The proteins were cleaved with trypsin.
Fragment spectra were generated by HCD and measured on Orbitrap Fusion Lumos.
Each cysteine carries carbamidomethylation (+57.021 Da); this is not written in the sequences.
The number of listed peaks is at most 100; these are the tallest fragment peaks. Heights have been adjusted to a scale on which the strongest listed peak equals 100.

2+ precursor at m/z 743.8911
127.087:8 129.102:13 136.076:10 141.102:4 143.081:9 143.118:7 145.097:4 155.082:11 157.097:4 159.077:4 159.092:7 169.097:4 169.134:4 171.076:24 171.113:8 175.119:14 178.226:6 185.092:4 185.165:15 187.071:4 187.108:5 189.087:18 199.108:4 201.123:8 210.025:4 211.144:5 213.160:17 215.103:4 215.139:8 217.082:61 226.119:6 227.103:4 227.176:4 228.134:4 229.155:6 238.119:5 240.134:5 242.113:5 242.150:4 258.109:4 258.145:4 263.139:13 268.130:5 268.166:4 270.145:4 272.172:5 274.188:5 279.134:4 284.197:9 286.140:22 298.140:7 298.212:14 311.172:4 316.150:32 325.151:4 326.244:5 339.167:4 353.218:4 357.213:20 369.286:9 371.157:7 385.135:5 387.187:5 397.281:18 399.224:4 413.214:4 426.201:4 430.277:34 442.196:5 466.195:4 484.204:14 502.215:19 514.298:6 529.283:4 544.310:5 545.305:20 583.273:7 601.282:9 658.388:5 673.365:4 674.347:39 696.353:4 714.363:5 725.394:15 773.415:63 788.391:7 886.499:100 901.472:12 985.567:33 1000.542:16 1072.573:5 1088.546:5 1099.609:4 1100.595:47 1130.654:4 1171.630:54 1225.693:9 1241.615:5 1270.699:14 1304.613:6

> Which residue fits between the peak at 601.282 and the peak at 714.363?
The match is leucine or isoleucine (L/I): gap 113.081, residue mass 113.084.

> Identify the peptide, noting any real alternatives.
- SEVADVLVEDGVVR | firm

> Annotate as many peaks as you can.
y8 886.499 | y7 773.415 | b2 217.082 | y11 1171.630 | y10 1100.595 | y6 674.347 | y4 430.277 | y9 985.567 | b3 316.150 | internal-VAD 286.140 | y5 545.305 | b5 502.215 | a2 189.087 | internal-VL 213.160 | internal-VL-CO 185.165 | b5-H2O 484.204 | y1 175.119 | y12 1270.699 | internal-GV-CO 129.102 | b6 601.282 | internal-VA 171.113 | internal-VA-CO 143.118 | b3-H2O 298.140 | b6-H2O 583.273 | internal-DV-CO 187.108 | y2 274.188 | b7 714.363 | b4 387.187 | internal-AD 187.071 | internal-GV 157.097 | internal-ADVL 399.224 | internal-AD-CO 159.077 | b7-H2O 696.353 | internal-DV 215.103

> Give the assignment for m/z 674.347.
m/z: 674.347 | Ion: y6 | Description: the last 6 residues (EDGVVR), charge 1+